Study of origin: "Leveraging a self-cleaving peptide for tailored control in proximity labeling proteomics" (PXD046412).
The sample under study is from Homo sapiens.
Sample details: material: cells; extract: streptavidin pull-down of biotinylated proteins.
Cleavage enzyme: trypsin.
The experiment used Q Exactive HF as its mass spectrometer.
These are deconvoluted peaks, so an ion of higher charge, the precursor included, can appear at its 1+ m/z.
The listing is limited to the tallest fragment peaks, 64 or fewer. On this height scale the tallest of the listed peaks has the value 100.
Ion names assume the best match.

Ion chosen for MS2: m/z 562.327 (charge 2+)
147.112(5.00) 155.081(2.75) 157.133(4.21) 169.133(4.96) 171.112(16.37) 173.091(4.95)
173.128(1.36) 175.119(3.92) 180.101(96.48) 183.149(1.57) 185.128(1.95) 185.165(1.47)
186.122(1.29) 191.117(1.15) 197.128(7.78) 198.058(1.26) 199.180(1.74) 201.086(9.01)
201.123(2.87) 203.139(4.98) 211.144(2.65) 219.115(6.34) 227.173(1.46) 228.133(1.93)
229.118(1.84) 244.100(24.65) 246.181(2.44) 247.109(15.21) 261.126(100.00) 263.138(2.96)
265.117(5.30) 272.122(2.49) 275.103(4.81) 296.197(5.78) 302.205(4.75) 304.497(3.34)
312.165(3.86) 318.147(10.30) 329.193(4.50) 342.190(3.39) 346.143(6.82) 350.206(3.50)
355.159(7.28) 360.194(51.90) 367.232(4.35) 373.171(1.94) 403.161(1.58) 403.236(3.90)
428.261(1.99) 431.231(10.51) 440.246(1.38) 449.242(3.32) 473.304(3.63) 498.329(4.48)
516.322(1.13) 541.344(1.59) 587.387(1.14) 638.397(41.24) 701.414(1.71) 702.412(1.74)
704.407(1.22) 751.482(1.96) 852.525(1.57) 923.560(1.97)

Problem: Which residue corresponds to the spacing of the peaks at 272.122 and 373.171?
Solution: A residue mass of 101.048, that of threonine (T), matches the observed gap of 101.049.

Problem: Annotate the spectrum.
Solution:
175.119,y1
329.193,y3
428.261,y4
541.344,y5
638.397,y6
751.482,y7
852.525,y8
923.560,y9
201.086,b2
272.122,b3
373.171,b4
312.165,y3-NH3
355.159,b4-H2O
173.091,a2

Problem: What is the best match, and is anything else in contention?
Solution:
1. AEATIPLVPGR - 99%

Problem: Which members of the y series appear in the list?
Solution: y1, y3, y4, y5, y6, y7, y8 and y9.

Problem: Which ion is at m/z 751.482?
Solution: Peak m/z 751.482 -> y7: the last 7 residues (IPLVPGR), charge 1+.